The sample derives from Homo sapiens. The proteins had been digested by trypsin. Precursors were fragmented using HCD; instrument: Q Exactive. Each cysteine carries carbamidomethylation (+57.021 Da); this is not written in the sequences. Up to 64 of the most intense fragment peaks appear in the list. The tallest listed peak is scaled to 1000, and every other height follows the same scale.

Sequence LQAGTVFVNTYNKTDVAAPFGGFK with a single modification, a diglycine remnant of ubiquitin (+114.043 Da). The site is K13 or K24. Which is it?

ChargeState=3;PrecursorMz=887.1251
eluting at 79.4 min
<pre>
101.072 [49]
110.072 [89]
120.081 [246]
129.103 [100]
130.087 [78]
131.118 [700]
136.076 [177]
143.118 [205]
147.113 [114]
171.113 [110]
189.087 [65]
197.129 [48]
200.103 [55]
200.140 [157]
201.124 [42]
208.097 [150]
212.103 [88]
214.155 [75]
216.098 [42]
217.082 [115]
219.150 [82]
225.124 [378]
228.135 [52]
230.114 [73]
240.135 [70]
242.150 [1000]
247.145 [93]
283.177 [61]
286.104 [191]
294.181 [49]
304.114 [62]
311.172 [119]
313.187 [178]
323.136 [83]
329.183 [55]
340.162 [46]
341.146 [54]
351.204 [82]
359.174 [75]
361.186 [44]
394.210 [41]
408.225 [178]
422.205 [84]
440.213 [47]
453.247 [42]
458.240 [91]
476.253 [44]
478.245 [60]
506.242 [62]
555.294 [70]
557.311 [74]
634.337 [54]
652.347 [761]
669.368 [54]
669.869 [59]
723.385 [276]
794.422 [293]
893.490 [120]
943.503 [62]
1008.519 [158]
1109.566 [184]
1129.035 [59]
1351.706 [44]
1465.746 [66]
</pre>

Looking at y6 at 652.347, y7 at 723.385 and y8 at 794.422, the match is with K13, not with K24. The site is K13, that is, LQAGTVFVNTYNK[GG]TDVAAPFGGFK.

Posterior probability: 0.99
Marked peaks: 147.113 y1, 294.181 y2, 351.204 y3, 408.225 y4, 555.294 y5, 652.347 y6, 723.385 y7, 794.422 y8, 893.490 y9, 1008.519 y10, 1109.566 y11, 1351.706 y12, 1465.746 y13, 242.150 b2, 313.187 b3, 129.103 y1-H2O, 130.087 y1-NH3, 225.124 b2-NH3, 453.247 b5-H2O, 214.155 a2, 143.118 int(VA-CO), 171.113 int(VA), 189.087 int(TD-CO), 200.103 int(QA), 201.124 int(TV), 212.103 int(AGT-H2O), 216.098 int(NT), 217.082 int(TD), 219.150 int(VF-CO), 230.114 int(AGT), 240.135 int(AAP), 247.145 int(VF), 329.183 int(AGTV), 359.174 int(PFGG), 361.186 int(FVN), 458.240 int(NK[GG]T), 506.242 int(PFGGF), 101.072 Q immonium, 120.081 F immonium, 136.076 Y immonium